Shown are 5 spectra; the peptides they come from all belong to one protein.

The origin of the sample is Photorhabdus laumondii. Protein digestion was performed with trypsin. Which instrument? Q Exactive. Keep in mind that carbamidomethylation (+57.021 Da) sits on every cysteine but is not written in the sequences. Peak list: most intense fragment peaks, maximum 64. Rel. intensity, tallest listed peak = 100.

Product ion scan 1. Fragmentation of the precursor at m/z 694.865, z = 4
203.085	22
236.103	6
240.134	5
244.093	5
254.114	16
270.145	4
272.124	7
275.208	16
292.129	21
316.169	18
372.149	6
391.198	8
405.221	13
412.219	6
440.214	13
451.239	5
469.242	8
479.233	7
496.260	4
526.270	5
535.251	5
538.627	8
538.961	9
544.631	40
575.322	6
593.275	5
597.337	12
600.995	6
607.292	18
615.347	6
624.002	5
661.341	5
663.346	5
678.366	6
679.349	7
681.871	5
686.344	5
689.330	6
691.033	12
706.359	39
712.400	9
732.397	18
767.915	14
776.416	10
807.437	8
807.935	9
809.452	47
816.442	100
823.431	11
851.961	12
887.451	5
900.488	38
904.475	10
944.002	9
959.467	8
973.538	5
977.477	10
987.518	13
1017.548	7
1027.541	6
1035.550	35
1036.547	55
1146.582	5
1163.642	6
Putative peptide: MAIYQVPSSPAPATAQKPEPPPQDKK
Estimated probability: 0.99
Also possible: nothing close
Matched peaks:
203.09  b(2)
240.13  int. APA
244.09  int. QD
254.11  int. PSS-H2O
270.15  int. PAT
272.12  int. PSS
275.21  y(2)
292.13  int. YQ
316.17  b(3)
391.20  int. YQV
412.22  int. QVPS
440.21  int. PSSPA
451.24  a(4)
469.24  int. PQDK
479.23  b(4)
535.25  int. PPPQD
544.63  y(15)+++
597.34  y(5)-H2O
607.29  b(5)
615.35  y(5)
663.35  int. PPPQDK
678.37  a(6)
681.87  y(12)++
689.33  b(6)-NH3
691.03  y(20)+++
706.36  b(6)
712.40  y(6)
732.40  y(13)++
767.92  y(14)++
807.44  y(15)-H2O++
807.94  y(15)-NH3++
809.45  y(7)
816.44  y(15)++
851.96  y(16)++
900.49  y(17)++
944.00  y(18)++
959.47  b(9)-H2O
977.48  b(9)
987.52  y(19)++
1027.54  y(20)-NH3++
1035.55  y(9)
1163.64  y(10)

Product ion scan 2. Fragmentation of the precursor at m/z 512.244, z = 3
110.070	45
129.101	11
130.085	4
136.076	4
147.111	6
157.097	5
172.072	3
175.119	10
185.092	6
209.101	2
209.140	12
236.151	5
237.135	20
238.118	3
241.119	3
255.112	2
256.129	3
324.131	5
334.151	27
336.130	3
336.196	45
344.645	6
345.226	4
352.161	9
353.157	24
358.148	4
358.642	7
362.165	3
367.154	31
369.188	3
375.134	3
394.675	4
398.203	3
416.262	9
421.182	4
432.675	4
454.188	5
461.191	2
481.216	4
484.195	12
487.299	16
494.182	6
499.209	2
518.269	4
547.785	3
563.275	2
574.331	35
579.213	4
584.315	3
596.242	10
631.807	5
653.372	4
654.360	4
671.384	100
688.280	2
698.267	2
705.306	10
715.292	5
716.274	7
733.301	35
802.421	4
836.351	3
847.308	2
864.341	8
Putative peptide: NGTHADHMPSAAAVR
Estimated probability: 0.99
Also possible: nothing close
Matched peaks:
110.07  H immonium
157.10  int. PS-CO
172.07  b(2)
175.12  y(1)
185.09  int. PS
209.10  int. HA
238.12  int. PSA-H2O
255.11  b(3)-H2O
256.13  int. PSA
324.13  int. HAD
336.20  y(7)++
345.23  y(3)
358.15  b(7)-H2O++
358.64  b(7)-NH3++
367.15  b(7)++
398.20  int. PSAAA
416.26  y(4)
432.68  b(8)++
461.19  int. HADH
481.22  b(5)
487.30  y(5)
563.28  y(11)++
574.33  y(6)
579.21  b(6)-NH3
596.24  b(6)
631.81  y(12)++
653.37  y(7)-H2O
654.36  y(7)-NH3
671.38  y(7)
705.31  a(7)
715.29  b(7)-H2O
716.27  b(7)-NH3
733.30  b(7)
802.42  y(8)
836.35  a(8)
847.31  b(8)-NH3
864.34  b(8)

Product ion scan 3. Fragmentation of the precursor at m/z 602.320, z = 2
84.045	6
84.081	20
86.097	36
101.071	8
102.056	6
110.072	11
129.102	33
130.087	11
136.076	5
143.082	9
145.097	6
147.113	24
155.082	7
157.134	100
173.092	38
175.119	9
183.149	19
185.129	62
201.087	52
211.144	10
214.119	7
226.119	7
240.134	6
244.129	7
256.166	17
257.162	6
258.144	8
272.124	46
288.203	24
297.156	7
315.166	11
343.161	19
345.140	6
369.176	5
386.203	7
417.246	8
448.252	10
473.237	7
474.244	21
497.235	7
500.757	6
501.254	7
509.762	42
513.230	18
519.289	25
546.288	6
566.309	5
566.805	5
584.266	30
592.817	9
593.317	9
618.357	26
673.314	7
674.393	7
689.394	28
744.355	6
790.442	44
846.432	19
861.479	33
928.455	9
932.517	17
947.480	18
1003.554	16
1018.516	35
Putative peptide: AEAAATAVAATTR
Estimated probability: 0.99
Also possible: nothing close
Matched peaks:
84.05  E-H2O immonium
102.06  E immonium
173.09  a(2)
175.12  y(1)
201.09  b(2)
214.12  int. AAA
244.13  a(3)
272.12  b(3)
315.17  a(4)
343.16  b(4)
448.25  y(4)
497.24  b(6)-H2O
519.29  y(5)
566.81  y(12)++
593.32  precursor-H2O++
618.36  y(6)
689.39  y(7)
790.44  y(8)
861.48  y(9)
932.52  y(10)
1003.55  y(11)

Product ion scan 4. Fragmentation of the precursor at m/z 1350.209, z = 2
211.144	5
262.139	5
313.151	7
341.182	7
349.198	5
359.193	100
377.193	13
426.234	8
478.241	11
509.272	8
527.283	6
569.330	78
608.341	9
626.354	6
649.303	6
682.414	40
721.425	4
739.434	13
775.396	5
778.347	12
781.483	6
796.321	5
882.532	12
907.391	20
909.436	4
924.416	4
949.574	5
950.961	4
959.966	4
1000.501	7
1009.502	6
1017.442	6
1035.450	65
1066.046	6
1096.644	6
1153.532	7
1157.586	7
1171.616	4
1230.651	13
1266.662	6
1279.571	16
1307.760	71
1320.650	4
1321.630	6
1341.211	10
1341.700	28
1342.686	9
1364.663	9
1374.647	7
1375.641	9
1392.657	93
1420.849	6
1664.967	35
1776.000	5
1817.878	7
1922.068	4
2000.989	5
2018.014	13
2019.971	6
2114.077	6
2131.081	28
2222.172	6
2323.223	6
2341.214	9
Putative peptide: APAHTGNEEQPFIPSQITVLPIPDK
Estimated probability: 0.99
Also possible: nothing close
Matched peaks:
211.14  int. IP
262.14  y(2)
313.15  int. PSQ
341.18  y(3)-H2O
349.20  a(4)
359.19  y(3)
377.19  b(4)
426.23  int. IPSQ
478.24  b(5)
527.28  int. PSQIT
569.33  y(5)
626.35  int. PSQITV
649.30  b(7)
682.41  y(6)
778.35  b(8)
781.48  y(7)
882.53  y(8)
907.39  b(9)
909.44  b(17)++
950.96  b(18)-H2O++
959.97  b(18)++
1000.50  b(19)-H2O++
1009.50  b(19)++
1017.44  b(10)-H2O
1035.45  b(10)
1066.05  b(20)++
1230.65  y(22)++
1279.57  b(12)
1307.76  y(12)
1341.21  precursor-H2O++
1341.70  precursor-NH3++
1364.66  a(13)
1374.65  b(13)-H2O
1375.64  b(13)-NH3
1392.66  b(13)
1420.85  y(13)
1664.97  y(15)
1776.00  y(16)-NH3
1817.88  b(17)
1922.07  y(17)
2000.99  b(19)-NH3
2018.01  b(19)
2131.08  b(20)
2222.17  y(20)
2323.22  y(21)
2341.21  b(22)

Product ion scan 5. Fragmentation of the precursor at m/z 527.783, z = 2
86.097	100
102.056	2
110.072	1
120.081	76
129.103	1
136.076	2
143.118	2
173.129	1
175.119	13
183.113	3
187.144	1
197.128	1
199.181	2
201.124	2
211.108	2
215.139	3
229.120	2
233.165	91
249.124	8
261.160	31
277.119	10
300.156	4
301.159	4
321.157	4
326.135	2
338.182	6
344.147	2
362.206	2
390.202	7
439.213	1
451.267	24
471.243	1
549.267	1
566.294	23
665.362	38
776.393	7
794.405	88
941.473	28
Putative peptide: LFEVDLYR
Estimated probability: 0.99
Also possible: nothing close
Matched peaks:
86.10  L/I immonium
102.06  E immonium
120.08  F immonium
136.08  Y immonium
175.12  y(1)
201.12  int. EV-CO
211.11  int. EV-H2O
229.12  int. EV
233.17  a(2)
249.12  int. FE-CO
261.16  b(2)
277.12  int. FE
321.16  y(2)-NH3
326.14  int. EVD-H2O
338.18  y(2)
344.15  int. EVD
362.21  a(3)
390.20  b(3)
451.27  y(3)
471.24  y(7)++
549.27  y(4)-NH3
566.29  y(4)
665.36  y(5)
776.39  y(6)-H2O
794.41  y(6)
941.47  y(7)

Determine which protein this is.
Killer protein of pyocin s3 (GPY51_13220, A0A6L9JLV3).

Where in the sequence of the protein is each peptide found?
MAIYQVPSSPAPATAQKPEPPPQDKK (159-184), AEAAATAVAATTR (211-223), APAHTGNEEQPFIPSQITVLPIPDK (360-384), LFEVDLYR (426-433), NGTHADHMPSAAAVR (441-455).

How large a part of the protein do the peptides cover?
The peptides include 87 of the 553 residues of the protein (16%).